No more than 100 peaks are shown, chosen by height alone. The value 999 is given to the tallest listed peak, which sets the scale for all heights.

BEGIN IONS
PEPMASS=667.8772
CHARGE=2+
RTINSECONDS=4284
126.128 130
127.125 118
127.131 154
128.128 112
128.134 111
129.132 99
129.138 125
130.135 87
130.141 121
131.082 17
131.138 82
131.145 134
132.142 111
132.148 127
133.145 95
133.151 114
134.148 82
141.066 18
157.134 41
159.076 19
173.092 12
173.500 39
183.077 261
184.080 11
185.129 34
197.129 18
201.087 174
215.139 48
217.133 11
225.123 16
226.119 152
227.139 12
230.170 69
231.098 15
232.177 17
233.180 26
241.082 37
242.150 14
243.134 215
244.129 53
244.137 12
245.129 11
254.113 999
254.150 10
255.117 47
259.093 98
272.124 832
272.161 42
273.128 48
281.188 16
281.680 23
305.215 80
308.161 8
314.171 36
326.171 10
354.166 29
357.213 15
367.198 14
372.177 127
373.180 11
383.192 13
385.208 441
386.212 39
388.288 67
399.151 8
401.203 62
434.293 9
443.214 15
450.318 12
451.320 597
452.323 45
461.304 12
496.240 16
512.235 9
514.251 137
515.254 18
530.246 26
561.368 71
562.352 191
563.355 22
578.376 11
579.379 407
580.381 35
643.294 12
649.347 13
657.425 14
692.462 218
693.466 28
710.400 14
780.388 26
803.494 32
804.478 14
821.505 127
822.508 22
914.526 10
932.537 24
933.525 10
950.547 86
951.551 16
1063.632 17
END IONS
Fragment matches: 451.320 (y1) | 579.379 (y2) | 692.462 (y3) | 821.505 (y4) | 950.547 (y5) | 1063.632 (y6) | 201.087 (b2) | 272.124 (b3) | 385.208 (b4) | 514.251 (b5) | 643.294 (b6) | 434.293 (y1-NH3) | 561.368 (y2-H2O) | 562.352 (y2-NH3) | 803.494 (y4-H2O) | 804.478 (y4-NH3) | 932.537 (y5-H2O) | 933.525 (y5-NH3) | 183.077 (b2-H2O) | 254.113 (b3-H2O) | 367.198 (b4-H2O) | 496.240 (b5-H2O) | 173.092 (a2) | 244.129 (a3) | 357.213 (a4) | 131.082 (internal SA-CO) | 141.066 (internal SA-H2O) | 157.134 (internal AL-CO) | 159.076 (internal SA) | 185.129 (internal AL) | 215.139 (internal LE-CO) | 225.123 (internal LE-H2O) | 231.098 (internal EE-CO) | 241.082 (internal EE-H2O) | 242.150 (internal LQ) | 243.134 (internal LE) | 254.150 (internal SAL-H2O) | 259.093 (internal EE) | 272.161 (internal SAL) | 314.171 (internal ALE) | 354.166 (internal LEE-H2O) | 372.177 (internal LEE) | 401.203 (internal SALE) | 443.214 (internal ALEE) | 305.215 (cleaved tag) | 126.128 (tag reporter) | 127.125 (tag reporter) | 127.131 (tag reporter) | 128.128 (tag reporter) | 128.134 (tag reporter) | 129.132 (tag reporter) | 129.138 (tag reporter) | 130.135 (tag reporter) | 130.141 (tag reporter) | 131.138 (tag reporter) | 131.145 (tag reporter) | 132.142 (tag reporter) | 132.148 (tag reporter) | 133.145 (tag reporter) | 133.151 (tag reporter) | 134.148 (tag reporter) | 184.080 (b2-H2O M+1) | 244.137 (internal LE M+1) | 255.117 (b3-H2O M+1) | 273.128 (b3 M+1) | 373.180 (internal LEE M+1) | 386.212 (b4 M+1) | 452.323 (y1 M+1) | 515.254 (b5 M+1) | 563.355 (y2-NH3 M+1) | 580.381 (y2 M+1) | 693.466 (y3 M+1) | 822.508 (y4 M+1) | 951.551 (y5 M+1)
Best hit: [Acetyl]-ASALEELQK[TMTpro] - very strong
Modifications: acetylation on the N-terminus and a TMTpro tag on K9
Molecular formula: C52[13C]7H100N12[15N]2O20
Theoretical neutral mass: 1333.7414 Da
Mass error: -1.2 ppm
Backbone bonds with an ion: 7 of 8
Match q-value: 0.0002
Taxon: Rattus norvegicus
Neutral mass: 1333.740 Da

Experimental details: In terms of species, the sample is from Rattus norvegicus. The protease used was trypsin. Instrument: Orbitrap Fusion, HCD.